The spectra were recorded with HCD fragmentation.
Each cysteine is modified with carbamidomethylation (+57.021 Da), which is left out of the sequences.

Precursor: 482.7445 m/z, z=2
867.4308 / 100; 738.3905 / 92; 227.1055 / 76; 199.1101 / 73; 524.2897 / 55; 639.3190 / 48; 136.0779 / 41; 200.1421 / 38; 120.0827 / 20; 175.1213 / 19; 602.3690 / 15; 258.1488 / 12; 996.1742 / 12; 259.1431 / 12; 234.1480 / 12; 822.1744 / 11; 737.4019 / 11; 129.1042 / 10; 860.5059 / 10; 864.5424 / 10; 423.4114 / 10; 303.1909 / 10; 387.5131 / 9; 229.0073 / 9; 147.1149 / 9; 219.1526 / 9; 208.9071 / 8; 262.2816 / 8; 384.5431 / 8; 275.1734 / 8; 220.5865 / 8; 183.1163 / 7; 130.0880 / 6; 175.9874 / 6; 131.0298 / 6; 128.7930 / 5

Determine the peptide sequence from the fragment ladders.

At charge 2+, a precursor m/z of 482.7445 gives a neutral mass of 963.474 Da.

Start at 19.018 (water plus a proton) and follow the y series from the C-terminus:
y1 175.1213: +156.1035 = R
y(n) 524.2897: +349.1684 = an unread stretch
y(n) 639.3190: +115.0293 = D
y(n) 738.3905: +99.0715 = V
y(n) 867.4308: +129.0403 = E
From the final y ion to the whole peptide (MH+): 97.05 = P

Together the steps give PEVD(349.1684 Da)R, with each open stretch written as its mass.

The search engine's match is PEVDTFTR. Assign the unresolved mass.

349.1684: TFT, 349.164 by calculation
Whole peptide: calculated 963.466 Da, measured 963.474.

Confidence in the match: 99%
Identified fragments: 175.12 [y1 +R] | 524.29 [y4 +TFT] | 639.32 [y5 +D] | 738.39 [y6 +V] | 867.43 [y7 +E] | 227.11 [b2 +PE] | 259.14 [y2-NH3] | 199.11 [a2] | 120.08 [immonium F]